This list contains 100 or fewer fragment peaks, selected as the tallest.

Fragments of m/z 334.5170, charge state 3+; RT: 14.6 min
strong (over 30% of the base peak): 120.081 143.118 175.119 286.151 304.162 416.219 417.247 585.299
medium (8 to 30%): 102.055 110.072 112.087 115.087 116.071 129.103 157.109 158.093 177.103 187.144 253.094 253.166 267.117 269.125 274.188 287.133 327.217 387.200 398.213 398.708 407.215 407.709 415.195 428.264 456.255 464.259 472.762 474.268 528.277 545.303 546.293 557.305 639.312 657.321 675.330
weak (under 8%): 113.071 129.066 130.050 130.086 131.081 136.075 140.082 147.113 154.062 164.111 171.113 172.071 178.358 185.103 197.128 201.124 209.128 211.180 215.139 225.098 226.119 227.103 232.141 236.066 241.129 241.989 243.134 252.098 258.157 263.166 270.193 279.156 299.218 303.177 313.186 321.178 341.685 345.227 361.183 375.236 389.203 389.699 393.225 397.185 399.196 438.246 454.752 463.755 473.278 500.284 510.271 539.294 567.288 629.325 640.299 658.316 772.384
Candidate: GLREEIER
Reliability: high, 99%
Other contenders: n/a
Modifications: none; Elemental formula: C41H72N14O15; Calculated mass: 1000.5302 Da; Error: -1.0 ppm; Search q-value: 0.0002; Protein match: Methyl-accepting chemotaxis protein (VC_A1069, Q9KKN3); Neutral mass: 1000.529 Da; Order taken from the database: none
Matched peaks:
| m/z | ion |
|---|---|
| 102.055 | imm E |
| 112.087 | imm R-NH3 |
| 143.118 | a2 |
| 157.109 | y1-H2O |
| 158.093 | y1-NH3 |
| 164.111 | b3^2 |
| 171.113 | b2 |
| 175.119 | y1 |
| 209.128 | y3^2 |
| 215.139 | int. EI-CO |
| 243.134 | int. EI |
| 270.193 | int. LR |
| 286.151 | y2-H2O |
| 287.133 | y2-NH3 |
| 299.218 | a3 |
| 304.162 | y2 |
| 327.217 | b3 |
| 397.185 | int. REE-H2O |
| 407.215 | y6-H2O^2 |
| 407.709 | y6-NH3^2 |
| 415.195 | int. REE |
| 416.219 | y6^2 |
| 417.247 | y3 |
| 428.264 | a4 |
| 438.246 | b4-H2O |
| 456.255 | b4 |
| 463.755 | y7-H2O^2 |
| 472.762 | y7^2 |
| 528.277 | y4-H2O |
| 546.293 | y4 |
| 557.305 | a5 |
| 567.288 | b5-H2O |
| 585.299 | b5 |
| 657.321 | y5-H2O |
| 675.330 | y5 |

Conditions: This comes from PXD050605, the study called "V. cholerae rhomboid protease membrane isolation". Species sampled: Vibrio cholerae O1 biovar El Tor str. N16961. Experimental condition: strain: N16961; material: membrane fraction; fraction: gel band 10. Peptides were produced with trypsin as the protease. Recorded on Orbitrap Fusion Lumos.